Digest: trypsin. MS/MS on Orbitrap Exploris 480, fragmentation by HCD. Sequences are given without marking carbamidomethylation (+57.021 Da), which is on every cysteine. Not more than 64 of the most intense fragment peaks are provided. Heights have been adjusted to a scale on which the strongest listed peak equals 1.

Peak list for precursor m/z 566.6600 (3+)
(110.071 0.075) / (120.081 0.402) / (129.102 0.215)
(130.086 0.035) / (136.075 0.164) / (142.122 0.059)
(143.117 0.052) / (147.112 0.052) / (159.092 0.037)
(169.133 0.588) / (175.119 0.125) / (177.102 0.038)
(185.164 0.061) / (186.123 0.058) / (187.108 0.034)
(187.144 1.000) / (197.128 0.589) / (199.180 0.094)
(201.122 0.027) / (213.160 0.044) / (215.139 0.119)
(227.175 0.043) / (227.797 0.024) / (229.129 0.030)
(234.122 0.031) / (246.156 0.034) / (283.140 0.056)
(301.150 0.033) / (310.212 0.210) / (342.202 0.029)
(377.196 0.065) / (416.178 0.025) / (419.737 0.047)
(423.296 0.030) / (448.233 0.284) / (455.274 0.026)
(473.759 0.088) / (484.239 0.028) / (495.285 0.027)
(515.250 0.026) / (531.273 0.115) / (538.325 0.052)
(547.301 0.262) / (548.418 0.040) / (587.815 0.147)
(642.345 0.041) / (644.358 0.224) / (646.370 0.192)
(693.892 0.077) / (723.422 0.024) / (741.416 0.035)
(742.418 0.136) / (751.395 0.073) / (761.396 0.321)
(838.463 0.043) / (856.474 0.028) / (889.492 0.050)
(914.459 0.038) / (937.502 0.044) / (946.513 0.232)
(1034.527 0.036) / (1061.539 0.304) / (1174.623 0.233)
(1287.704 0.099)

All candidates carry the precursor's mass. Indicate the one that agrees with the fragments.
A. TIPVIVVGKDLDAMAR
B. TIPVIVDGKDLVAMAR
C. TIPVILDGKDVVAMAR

C; TIPVILDGKDVVAMAR. How many b and y ions does each candidate match? 11 for A, 12 for B and 19 for C.

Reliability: 99%
Fragment assignments: 187.144 a2, 197.128 b2-H2O, 761.396 y7, 1061.539 y10, 448.233 y4, 547.301 y5, 1174.623 y11, 946.513 y9, 644.358 y12 2+, 310.212 int IPV, 646.370 y6, 587.815 y11 2+, 742.418 y14 2+, 175.119 y1, 215.139 b2, 531.273 y10 2+, 1287.704 y12, 199.180 int IL-CO, 473.759 y9 2+, 693.892 y13 2+, 377.196 y3, 185.164 int VI-CO, 186.123 int GK, 538.325 int PVILD, 889.492 y8, 213.160 int VI, 227.175 int IL, 246.156 y2, 301.150 int DGK, 423.296 int IPVI, 229.129 y2-NH3, 342.202 int ILD, 416.178 int DGKD